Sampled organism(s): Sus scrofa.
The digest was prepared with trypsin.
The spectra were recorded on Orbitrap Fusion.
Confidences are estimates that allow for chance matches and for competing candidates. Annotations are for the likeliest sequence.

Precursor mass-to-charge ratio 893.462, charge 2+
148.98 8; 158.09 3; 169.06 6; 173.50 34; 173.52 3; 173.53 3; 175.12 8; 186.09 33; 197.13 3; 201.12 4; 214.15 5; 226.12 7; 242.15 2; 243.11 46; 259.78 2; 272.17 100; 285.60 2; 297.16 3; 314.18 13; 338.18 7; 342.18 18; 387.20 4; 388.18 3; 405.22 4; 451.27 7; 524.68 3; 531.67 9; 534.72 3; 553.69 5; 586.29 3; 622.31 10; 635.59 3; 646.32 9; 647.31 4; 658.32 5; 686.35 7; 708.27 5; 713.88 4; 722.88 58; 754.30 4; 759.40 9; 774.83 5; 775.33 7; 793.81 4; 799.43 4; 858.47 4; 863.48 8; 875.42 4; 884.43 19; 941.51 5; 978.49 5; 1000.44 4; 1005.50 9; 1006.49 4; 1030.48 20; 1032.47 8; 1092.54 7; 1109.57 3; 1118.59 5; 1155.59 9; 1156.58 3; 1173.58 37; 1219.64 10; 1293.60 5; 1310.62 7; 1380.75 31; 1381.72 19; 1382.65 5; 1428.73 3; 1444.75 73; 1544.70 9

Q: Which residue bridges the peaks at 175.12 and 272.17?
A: Peak-to-peak difference 97.05; matches proline (P), residue mass 97.05.

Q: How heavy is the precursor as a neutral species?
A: In daltons, 1784.909, from (m/z − 1.00728) × 2.

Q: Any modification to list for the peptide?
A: Yes, it has oxidation on M9.

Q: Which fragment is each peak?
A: 272.17 (y2), 1444.75 (y13), 722.88 (y13++), 243.11 (b3), 186.09 (b2), 1380.75 (y13-CH4SO), 1381.72 (b14-H2O), 342.18 (b4), 314.18 (a4), 1219.64 (y11), 759.40 (y7), 646.32 (y6), 1005.50 (y9), 175.12 (y1), 686.35 (internal-PQTLM(ox)V), 226.12 (internal-PQ), 169.06 (b2-NH3), 941.51 (y9-CH4SO), 1118.59 (y10), 858.47 (y8), 713.88 (y13-H2O++), 387.20 (y3), 158.09 (a2), 197.13 (internal-VP)

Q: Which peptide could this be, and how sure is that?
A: NAGVPQTLM(ox)VITSADPR (confident, 99%)

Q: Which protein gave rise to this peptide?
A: Collagen alpha-5(VI) chain (COL6A5, A0A8D1H7U8), residues 1097 to 1113; the same sequence is also encoded elsewhere (other genes: 12).

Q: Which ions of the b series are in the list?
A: b2, b3 and b4.